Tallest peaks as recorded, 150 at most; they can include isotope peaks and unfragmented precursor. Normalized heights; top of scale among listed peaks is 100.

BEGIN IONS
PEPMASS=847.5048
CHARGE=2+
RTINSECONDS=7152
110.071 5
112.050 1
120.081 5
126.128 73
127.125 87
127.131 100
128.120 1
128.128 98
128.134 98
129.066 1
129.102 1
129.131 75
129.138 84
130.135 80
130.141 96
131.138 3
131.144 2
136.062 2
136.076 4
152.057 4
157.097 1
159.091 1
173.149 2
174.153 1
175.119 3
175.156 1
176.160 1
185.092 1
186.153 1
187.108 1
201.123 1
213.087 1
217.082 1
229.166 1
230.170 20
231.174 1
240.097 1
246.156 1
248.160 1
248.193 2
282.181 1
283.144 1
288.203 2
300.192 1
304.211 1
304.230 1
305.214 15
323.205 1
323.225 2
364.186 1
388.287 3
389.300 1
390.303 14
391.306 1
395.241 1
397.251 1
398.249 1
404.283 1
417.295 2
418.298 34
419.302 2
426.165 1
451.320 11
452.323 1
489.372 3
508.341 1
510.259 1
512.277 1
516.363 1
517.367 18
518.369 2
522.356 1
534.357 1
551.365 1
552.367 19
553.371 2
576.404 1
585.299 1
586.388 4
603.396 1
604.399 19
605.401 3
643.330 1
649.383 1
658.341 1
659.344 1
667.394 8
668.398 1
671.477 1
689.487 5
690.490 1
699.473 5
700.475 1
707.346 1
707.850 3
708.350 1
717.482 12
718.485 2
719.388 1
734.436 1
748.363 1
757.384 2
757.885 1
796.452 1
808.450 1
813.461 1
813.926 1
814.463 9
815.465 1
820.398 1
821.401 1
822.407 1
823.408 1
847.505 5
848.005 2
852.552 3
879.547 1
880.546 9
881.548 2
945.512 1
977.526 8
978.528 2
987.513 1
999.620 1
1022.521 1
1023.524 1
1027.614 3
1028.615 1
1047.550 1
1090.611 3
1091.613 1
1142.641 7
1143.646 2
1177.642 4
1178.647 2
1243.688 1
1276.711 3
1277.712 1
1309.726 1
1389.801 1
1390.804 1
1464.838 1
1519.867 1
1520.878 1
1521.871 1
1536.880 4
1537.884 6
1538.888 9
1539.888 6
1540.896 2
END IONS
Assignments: 451.320 y1; 552.367 y2; 667.394 y3; 814.463 y4; 977.526 y5; 1090.611 y6; 1177.642 y7; 1276.711 y8; 418.298 b1; 517.367 b2; 604.399 b3; 717.482 b4; 880.546 b5; 1027.614 b6; 1142.641 b7; 1243.688 b8; 534.357 y2-18; 649.383 y3-18; 796.452 y4-18; 586.388 b3-18; 699.473 b4-18; 390.303 a1; 489.372 a2; 576.404 a3; 689.487 a4; 852.552 a5; 999.620 a6; 847.505 precursor(2+); 187.108 int VS; 201.123 int SL; 217.082 int DT; 282.181 int VSL-18; 300.192 int VSL; 364.186 int SLY; 426.165 int YFD; 120.081 imm(F); 136.076 imm(Y); 305.214 tag ion; 126.128 reporter; 127.125 reporter; 127.131 reporter; 128.128 reporter; 128.134 reporter; 129.131 reporter; 129.138 reporter; 130.135 reporter; 130.141 reporter; 131.138 reporter; 131.144 reporter; 391.306 a1 isotope; 419.302 b1 isotope; 452.323 y1 isotope; 518.369 b2 isotope; 553.371 y2 isotope; 605.401 b3 isotope; 668.398 y3 isotope; 690.490 a4 isotope; 700.475 b4-18 isotope; 718.485 b4 isotope; 815.465 y4 isotope; 848.005 precursor(2+) isotope; 881.548 b5 isotope; 978.528 y5 isotope; 1028.615 b6 isotope; 1091.613 y6 isotope; 1143.646 b7 isotope; 1178.647 y7 isotope; 1277.712 y8 isotope
Putative peptide: [TMTpro]-LVSLYFDTK[TMTpro]
Confidence: very high, 99%
Mods: a TMTpro tag on the N-terminus and a TMTpro tag on K9 | Theoretical neutral mass: 1692.9948 Da | Mass error: +0.2 ppm | Explained intensity: 89% | Backbone bonds with an ion: 8 of 8 | From protein: 26S proteasome non-ATPase regulatory subunit 11 (PSMD11, O00231) | Location: 133-141 | Protein's organism: Homo sapiens | Measured neutral mass: 1692.995 Da | Order taken from the database: none

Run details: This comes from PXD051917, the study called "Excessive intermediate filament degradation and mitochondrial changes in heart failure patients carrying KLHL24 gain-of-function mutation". The sample derives from Homo sapiens. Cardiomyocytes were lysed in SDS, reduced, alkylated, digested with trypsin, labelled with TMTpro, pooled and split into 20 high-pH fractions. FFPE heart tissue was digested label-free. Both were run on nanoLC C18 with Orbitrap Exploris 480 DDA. The protease used was trypsin. For these measurements the instrument was Orbitrap Exploris 480 and fragmentation was done by HCD.